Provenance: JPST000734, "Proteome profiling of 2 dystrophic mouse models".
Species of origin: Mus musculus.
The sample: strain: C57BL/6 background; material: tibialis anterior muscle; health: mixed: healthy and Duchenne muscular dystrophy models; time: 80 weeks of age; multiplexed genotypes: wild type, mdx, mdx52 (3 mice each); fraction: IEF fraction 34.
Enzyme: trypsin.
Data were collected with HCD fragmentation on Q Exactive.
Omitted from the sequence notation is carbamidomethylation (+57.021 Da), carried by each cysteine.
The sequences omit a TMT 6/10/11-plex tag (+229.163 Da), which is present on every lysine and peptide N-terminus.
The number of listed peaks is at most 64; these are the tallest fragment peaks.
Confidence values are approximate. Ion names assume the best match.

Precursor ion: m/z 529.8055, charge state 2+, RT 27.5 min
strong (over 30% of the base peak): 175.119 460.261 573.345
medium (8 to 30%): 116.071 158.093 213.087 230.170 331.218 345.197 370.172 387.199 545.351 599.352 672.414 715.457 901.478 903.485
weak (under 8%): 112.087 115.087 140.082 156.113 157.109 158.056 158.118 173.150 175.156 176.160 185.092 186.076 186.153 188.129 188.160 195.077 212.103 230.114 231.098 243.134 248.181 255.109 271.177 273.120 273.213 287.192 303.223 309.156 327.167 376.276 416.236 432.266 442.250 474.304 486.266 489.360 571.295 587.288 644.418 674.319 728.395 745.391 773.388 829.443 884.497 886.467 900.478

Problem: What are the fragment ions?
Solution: 175.119 [y(1) +R], 387.199 [y(3) +PD], 486.266 [y(4) +V], 599.352 [y(5) +I], 728.395 [y(6) +E], 331.218 [b(1) +T], 460.261 [b(2) +E], 573.345 [b(3) +I], 672.414 [b(4) +V], 884.497 [b(6) +PD], 157.109 [y(1)-H2O], 158.093 [y(1)-NH3], 273.120 [y(2)-NH3], 370.172 [y(3)-NH3], 442.250 [b(2)-H2O], 303.223 [a(1)], 432.266 [a(2)], 545.351 [a(3)], 644.418 [a(4)], 185.092 [int. PD-CO], 213.087 [int. PD], 243.134 [int. EI], 112.087 [imm R-NH3], 230.170 [tag ion]

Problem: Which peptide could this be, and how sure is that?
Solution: TEIVPDR
Chance of being right: 0.98
Competing matches: -